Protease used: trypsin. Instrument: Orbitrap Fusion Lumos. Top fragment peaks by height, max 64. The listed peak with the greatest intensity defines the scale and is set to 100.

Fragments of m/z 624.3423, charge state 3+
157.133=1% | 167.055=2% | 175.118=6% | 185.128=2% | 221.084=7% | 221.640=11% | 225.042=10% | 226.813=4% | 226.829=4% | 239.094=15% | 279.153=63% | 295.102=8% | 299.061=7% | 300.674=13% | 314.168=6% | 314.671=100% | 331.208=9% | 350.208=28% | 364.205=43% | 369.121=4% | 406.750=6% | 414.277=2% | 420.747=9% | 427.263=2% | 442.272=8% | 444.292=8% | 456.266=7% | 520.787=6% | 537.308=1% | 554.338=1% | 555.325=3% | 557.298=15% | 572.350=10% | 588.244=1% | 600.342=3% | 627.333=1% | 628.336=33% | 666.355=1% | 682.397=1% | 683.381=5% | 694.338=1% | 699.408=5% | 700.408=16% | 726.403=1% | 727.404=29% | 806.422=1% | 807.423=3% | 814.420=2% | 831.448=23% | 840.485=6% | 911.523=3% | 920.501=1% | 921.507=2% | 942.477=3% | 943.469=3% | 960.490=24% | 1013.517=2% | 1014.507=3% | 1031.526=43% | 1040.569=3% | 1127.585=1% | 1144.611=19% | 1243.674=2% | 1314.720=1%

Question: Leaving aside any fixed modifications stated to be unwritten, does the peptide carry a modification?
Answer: Yes, this peptide carries a TMTpro tag on the N-terminus.

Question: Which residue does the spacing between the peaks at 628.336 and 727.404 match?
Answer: The gap equals 99.068 and corresponds to valine (V), which has a residue mass of 99.068.

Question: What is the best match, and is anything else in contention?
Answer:
1. (+304.21)-HDAVIAEMQQLGVR | 99%

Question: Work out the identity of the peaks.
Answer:
  157.133 int. IA-CO
  175.118 y1
  185.128 int. IA
  221.640 b1^2+
  279.153 b2^2+
  314.168 int. IAE
  314.671 b3^2+
  331.208 y3
  364.205 b4^2+
  414.277 a1
  420.747 b5^2+
  427.263 y4-NH3
  442.272 b1
  444.292 y4
  456.266 b6^2+
  520.787 b7^2+
  555.325 y5-NH3
  557.298 b2
  572.350 y5
  600.342 a3
  628.336 b3
  683.381 y6-NH3
  699.408 a4
  700.408 y6
  727.404 b4
  814.420 y7-NH3
  831.448 y7
  840.485 b5
  911.523 b6
  942.477 y8-H2O
  943.469 y8-NH3
  960.490 y8
  1013.517 y9-H2O
  1014.507 y9-NH3
  1031.526 y9
  1040.569 b7
  1127.585 y10-NH3
  1144.611 y10
  1243.674 y11
  1314.720 y12